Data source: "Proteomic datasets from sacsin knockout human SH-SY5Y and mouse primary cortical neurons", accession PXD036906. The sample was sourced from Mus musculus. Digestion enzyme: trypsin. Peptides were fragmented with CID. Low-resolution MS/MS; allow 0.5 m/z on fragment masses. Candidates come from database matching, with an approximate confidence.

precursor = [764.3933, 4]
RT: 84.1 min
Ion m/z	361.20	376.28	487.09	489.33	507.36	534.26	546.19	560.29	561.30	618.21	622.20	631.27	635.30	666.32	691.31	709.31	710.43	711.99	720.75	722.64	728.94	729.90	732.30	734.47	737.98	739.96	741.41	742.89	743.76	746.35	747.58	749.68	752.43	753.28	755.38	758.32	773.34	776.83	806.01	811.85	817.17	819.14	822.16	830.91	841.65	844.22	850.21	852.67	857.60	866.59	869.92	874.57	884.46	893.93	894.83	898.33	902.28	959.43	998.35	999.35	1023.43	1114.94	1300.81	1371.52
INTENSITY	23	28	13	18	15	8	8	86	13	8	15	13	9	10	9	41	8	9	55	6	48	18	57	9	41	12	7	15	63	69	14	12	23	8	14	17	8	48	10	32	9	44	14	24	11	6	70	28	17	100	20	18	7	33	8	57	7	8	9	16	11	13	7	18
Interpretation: [TMT6plex]-HPALSEINPNHPFQGQYSVSDMK[TMT6plex] (good, 90%)
Calculated mass: 3053.5435 Da
Precursor mass error: +0.2 ppm
Matched intensity: 25%
Backbone bonds with an ion: 7 of 22
Source protein: Late secretory pathway protein AVL9 homolog (Avl9, Q80U56)
Residues: 555-577
Residues whose order the peaks leave open: H1-N8, P9-F13, Q14-Q16, Y17-V19
Ion assignments: {"376.28": "y1", "489.33": "b7^2 or y2-18", "507.36": "y2 or a3", "546.19": "b8^2", "622.20": "y3", "691.31": "y4-18", "709.31": "y4", "710.43": "y4 iso1", "720.75": "b11^2 or b17^3", "811.85": "b20^3", "850.21": "b21^3", "893.93": "b22^3", "959.43": "b7-18", "999.35": "b16^2", "1371.52": "y10"}